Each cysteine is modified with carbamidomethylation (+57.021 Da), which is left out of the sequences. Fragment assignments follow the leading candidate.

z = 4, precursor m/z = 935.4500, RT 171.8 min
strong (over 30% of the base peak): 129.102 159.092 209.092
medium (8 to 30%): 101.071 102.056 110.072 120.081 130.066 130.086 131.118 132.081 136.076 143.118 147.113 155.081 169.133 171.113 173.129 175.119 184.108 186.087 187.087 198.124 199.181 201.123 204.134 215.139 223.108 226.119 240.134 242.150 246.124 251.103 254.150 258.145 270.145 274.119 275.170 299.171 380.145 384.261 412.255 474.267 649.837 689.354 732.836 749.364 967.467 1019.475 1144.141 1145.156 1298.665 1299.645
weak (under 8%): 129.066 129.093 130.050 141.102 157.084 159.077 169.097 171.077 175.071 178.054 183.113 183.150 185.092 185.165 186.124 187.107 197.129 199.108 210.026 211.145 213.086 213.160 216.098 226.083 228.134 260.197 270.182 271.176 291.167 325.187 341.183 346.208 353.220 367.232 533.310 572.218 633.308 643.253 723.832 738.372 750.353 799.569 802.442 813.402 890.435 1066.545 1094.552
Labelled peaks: 101.071 is immonium Q; 102.056 is immonium E; 110.072 is immonium H; 129.102 is y1-18; 130.086 is y1-17; 136.076 is immonium Y; 147.113 is y1; 186.124 is y2-18; 187.107 is y2-17; 204.134 is y2; 258.145 is y3-17; 275.170 is y3; 346.208 is y4; 474.267 is y6; 633.308 is b5; 723.832 is b13-18^2+; 732.836 is b13^2+; 738.372 is y8; 890.435 is b8; 967.467 is y10; 1019.475 is b9; 1066.545 is y11
Putative peptide: [-17.0265]-QHRLDGSLETTNEILDSASHDCPLVTQTYGAAAGK (good, 90%)
Mods: cyclisation to pyroglutamate on the N-terminus
Molecular formula: C157H248N46O58S
Monoisotopic mass: 3737.7591 Da
Share of listed intensity explained: 28%
Taxon: Homo sapiens

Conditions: Material from Homo sapiens was analysed. Sample details: material: peripheral blood mononuclear cells; treatment: inflammatory stimulation plus dexamethasone; extract: cytoplasmic proteins. Digestion enzyme: trypsin. Fragmentation was done with HCD.